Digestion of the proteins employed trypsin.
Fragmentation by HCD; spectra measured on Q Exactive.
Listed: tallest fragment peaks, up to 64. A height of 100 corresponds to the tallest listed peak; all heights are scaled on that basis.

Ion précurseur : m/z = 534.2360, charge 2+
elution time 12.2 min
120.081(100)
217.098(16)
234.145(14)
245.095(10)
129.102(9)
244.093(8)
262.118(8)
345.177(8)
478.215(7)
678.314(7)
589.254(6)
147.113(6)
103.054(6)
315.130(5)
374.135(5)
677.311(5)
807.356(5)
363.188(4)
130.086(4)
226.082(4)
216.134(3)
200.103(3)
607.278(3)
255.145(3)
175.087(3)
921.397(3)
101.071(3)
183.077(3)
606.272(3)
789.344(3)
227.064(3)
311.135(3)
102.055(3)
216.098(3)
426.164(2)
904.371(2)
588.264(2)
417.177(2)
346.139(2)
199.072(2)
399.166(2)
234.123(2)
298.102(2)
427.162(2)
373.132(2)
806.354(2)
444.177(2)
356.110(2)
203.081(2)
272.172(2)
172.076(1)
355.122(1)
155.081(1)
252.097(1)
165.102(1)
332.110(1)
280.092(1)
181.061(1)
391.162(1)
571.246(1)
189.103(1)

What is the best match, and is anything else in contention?
* FNEAQDESK (prob. 99%)

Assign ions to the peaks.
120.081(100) immonium F
217.098(16) n/a
234.145(14) y2
245.095(10) b2-NH3
129.102(9) y1-H2O
244.093(8) NE internal
262.118(8) b2
345.177(8) y3-H2O
478.215(7) y4
678.314(7) n/a
589.254(6) n/a
147.113(6) y1
103.054(6) n/a
315.130(5) NEA internal
374.135(5) b3-NH3
677.311(5) y6
807.356(5) n/a
363.188(4) y3
130.086(4) y1-NH3
226.082(4) NE-H2O internal
216.134(3) y2-H2O
200.103(3) AQ internal
607.278(3) n/a
255.145(3) n/a
175.087(3) n/a
921.397(3) n/a
101.071(3) immonium Q
183.077(3) n/a
606.272(3) y5
789.344(3) n/a
227.064(3) n/a
311.135(3) n/a
102.055(3) immonium E
216.098(3) NE-CO internal
426.164(2) n/a
904.371(2) n/a
588.264(2) y5-H2O
417.177(2) n/a
346.139(2) n/a
199.072(2) n/a
399.166(2) n/a
234.123(2) a2
298.102(2) n/a
427.162(2) n/a
373.132(2) n/a
806.354(2) y7
444.177(2) n/a
356.110(2) n/a
203.081(2) n/a
272.172(2) n/a
172.076(1) n/a
355.122(1) n/a
155.081(1) n/a
252.097(1) n/a
165.102(1) n/a
332.110(1) DES internal
280.092(1) n/a
181.061(1) n/a
391.162(1) b3
571.246(1) n/a
189.103(1) n/a

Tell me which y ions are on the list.
y1, y2, y3, y4, y5, y6 and y7.